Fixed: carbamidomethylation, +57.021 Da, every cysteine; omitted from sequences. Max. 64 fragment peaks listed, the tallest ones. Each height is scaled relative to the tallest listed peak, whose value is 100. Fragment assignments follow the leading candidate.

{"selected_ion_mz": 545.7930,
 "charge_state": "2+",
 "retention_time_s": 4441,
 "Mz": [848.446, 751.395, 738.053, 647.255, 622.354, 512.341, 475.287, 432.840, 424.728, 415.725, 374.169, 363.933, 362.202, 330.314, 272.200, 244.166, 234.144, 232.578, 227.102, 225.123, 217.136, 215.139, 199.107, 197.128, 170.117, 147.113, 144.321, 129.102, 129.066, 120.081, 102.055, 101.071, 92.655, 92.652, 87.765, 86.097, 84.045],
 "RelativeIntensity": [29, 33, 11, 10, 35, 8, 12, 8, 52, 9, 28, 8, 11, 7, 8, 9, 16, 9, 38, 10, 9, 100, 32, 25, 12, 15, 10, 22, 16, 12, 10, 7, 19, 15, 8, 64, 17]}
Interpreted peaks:
m/z 84.05: imm(E-18)
m/z 86.10: imm(L/I)
m/z 101.07: imm(Q)
m/z 102.06: a1
m/z 120.08: imm(F)
m/z 129.10: y1-18
m/z 147.11: y1
m/z 199.11: int. PE-28
m/z 215.14: a2
m/z 225.12: b2-18
m/z 227.10: int. PE
m/z 234.14: y2
m/z 362.20: y3
m/z 374.17: int. PEF
m/z 415.73: y7-18^2
m/z 424.73: y7^2
m/z 475.29: y4
m/z 622.35: y5
m/z 751.40: y6
m/z 848.45: y7
Proposed peptides:
  EIPEFLQSK (confidence 0.99)
Modified residues: none | Molecular formula: C50H79N11O16 | Theoretical neutral mass: 1089.5706 Da | Precursor mass error: +0.8 ppm | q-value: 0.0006 | From protein: Nuclear GTPase SLIP-GC-like (LOC115575308, A0A671Y207) | Protein positions: 295-303 | Precursor neutral mass: 1089.571 Da | Order not fixed by the main ion series: E1-I2

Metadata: Biological source: Sparus aurata. Sample conditions: material: skin mucus; treatment: hypoxia. Digestion protease: trypsin. Instrument | Q Exactive.